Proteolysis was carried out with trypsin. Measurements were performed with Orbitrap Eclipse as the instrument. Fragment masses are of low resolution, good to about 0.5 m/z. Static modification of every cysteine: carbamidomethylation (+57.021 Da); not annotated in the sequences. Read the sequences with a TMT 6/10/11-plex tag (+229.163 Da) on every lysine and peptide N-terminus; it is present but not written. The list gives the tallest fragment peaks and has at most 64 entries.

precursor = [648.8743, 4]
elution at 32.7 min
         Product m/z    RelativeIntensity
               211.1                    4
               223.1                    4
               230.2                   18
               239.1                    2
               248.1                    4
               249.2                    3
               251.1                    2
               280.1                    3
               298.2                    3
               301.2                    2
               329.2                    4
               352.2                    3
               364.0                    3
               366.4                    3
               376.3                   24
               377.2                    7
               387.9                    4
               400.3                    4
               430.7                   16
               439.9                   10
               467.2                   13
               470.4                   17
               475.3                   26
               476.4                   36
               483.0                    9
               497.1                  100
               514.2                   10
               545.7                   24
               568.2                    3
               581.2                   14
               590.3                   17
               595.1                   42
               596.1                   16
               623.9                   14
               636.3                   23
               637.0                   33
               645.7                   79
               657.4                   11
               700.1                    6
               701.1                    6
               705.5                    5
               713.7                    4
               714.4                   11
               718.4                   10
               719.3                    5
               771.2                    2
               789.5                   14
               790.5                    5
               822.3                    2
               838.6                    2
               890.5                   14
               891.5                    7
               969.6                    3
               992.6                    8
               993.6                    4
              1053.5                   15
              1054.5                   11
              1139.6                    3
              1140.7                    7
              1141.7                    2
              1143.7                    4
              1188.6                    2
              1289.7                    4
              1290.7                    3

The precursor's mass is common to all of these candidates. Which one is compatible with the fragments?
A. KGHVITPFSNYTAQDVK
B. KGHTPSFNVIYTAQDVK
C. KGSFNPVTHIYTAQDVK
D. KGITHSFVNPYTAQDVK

Candidate C.

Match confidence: high
Labelled peaks: 497.1: b5²⁺; 645.7: b8²⁺; 595.1: b7²⁺; 476.4: b9³⁺; 475.3: y2; 545.7: b6²⁺; 376.3: y1; 636.3: b8-H2O²⁺; 590.3: y3; 1053.5: y7; 890.5: y6; 789.5: y5; 1054.5: y7 M+1; 718.4: y4; 439.9: b4²⁺; 514.2: b10³⁺; 992.6: b5; 377.2: y1 M+1; 891.5: y6 M+1; 719.3: y4 M+1; 790.5: y5 M+1; 993.6: b5 M+1; 1289.7: b8; 366.4: b3²⁺; 1290.7: b8 M+1; 1188.6: b7